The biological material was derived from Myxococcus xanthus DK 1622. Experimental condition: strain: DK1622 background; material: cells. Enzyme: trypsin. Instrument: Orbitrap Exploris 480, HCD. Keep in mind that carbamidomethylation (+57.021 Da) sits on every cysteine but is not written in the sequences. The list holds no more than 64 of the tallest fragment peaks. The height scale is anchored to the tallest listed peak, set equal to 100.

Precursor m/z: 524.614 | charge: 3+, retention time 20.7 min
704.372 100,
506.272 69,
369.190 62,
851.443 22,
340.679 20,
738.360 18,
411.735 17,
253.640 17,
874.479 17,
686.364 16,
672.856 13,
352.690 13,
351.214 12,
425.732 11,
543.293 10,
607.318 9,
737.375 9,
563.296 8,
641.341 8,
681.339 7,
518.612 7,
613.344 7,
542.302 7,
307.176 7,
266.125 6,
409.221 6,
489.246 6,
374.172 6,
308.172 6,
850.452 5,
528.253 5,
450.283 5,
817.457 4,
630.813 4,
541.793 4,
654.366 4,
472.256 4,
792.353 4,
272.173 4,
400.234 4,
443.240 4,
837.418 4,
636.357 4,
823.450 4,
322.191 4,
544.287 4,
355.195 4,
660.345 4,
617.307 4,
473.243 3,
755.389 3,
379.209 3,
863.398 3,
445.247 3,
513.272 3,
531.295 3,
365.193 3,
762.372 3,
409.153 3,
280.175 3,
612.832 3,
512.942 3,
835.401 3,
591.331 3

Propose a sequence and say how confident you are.
QVYVAHGIPTPAYR
Match probability: 0.99

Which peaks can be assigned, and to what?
[(409.221, "y3"), (506.272, "y4"), (253.640, "y4++"), (607.318, "y5"), (704.372, "y6"), (352.690, "y6++"), (817.457, "y7"), (874.479, "y8"), (541.793, "y10++"), (591.331, "y11++"), (672.856, "y12++"), (755.389, "b7"), (489.246, "y4-NH3"), (686.364, "y6-H2O"), (374.172, "b3-NH3"), (472.256, "b4-H2O"), (473.243, "b4-NH3"), (543.293, "b5-H2O"), (681.339, "b6-NH3"), (340.679, "b6-H2O++"), (737.375, "b7-H2O"), (738.360, "b7-NH3"), (369.190, "b7-H2O++"), (850.452, "b8-H2O"), (851.443, "b8-NH3"), (425.732, "b8-H2O++"), (518.612, "p-H2O+++"), (266.125, "AHG internal"), (308.172, "VAH internal"), (365.193, "VAHG internal"), (379.209, "AHGI internal")]

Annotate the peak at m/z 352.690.
The signal at m/z 352.690 corresponds to y6++, namely the last 6 residues (PTPAYR), charge 2+.

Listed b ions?
b7.

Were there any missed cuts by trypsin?
No missed sites.

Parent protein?
D-alanine--D-alanine ligase (ddl, Q1D0T3), residues 115 to 128.